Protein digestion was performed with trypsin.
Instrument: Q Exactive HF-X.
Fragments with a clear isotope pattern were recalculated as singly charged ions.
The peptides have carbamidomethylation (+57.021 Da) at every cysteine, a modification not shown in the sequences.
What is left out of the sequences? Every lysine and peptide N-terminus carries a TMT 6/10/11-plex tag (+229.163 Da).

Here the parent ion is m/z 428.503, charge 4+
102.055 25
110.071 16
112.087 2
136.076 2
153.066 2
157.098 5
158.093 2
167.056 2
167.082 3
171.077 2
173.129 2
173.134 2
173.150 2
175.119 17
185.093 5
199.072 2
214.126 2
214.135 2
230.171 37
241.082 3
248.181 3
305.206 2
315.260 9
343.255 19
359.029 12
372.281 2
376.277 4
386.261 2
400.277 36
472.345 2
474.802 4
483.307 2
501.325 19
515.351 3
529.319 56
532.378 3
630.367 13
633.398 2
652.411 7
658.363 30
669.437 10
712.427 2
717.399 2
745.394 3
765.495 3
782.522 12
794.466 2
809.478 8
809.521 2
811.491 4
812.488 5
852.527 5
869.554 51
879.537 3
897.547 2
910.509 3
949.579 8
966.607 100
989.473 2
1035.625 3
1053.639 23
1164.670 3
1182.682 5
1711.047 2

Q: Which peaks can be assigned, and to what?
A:
m/z 102.055: immonium E
m/z 110.071: immonium H
m/z 112.087: immonium R-NH3
m/z 157.098: internal-SP-CO
m/z 158.093: y1-NH3
m/z 167.082: internal-SP-H2O
m/z 175.119: y1
m/z 185.093: internal-SP
m/z 230.171: tag ion
m/z 315.260: a1
m/z 343.255: b1
m/z 372.281: a2
m/z 400.277: b2
m/z 474.802: y6-H2O(2+)
m/z 501.325: a3
m/z 515.351: y2-NH3
m/z 529.319: b3
m/z 532.378: y2
m/z 630.367: a4
m/z 652.411: y3-NH3
m/z 658.363: b4
m/z 669.437: y3
m/z 717.399: a5
m/z 745.394: b5
m/z 765.495: y4-NH3
m/z 782.522: y4
m/z 852.527: y5-NH3
m/z 869.554: y5
m/z 949.579: y6-NH3
m/z 966.607: y6
m/z 1035.625: y7-H2O
m/z 1053.639: y7
m/z 1164.670: y8-H2O
m/z 1182.682: y8

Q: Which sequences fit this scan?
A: LGEESPSLHKR
Chance of being right: 0.99

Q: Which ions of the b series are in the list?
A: b1, b2, b3, b4 and b5.

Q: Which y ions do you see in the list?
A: y1, y2, y3, y4, y5, y6, y7 and y8.

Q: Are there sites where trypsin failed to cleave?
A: 1: after K10.

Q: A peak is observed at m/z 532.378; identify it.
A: m/z 532.378 = y2; the last 2 residues (KR), charge 1+.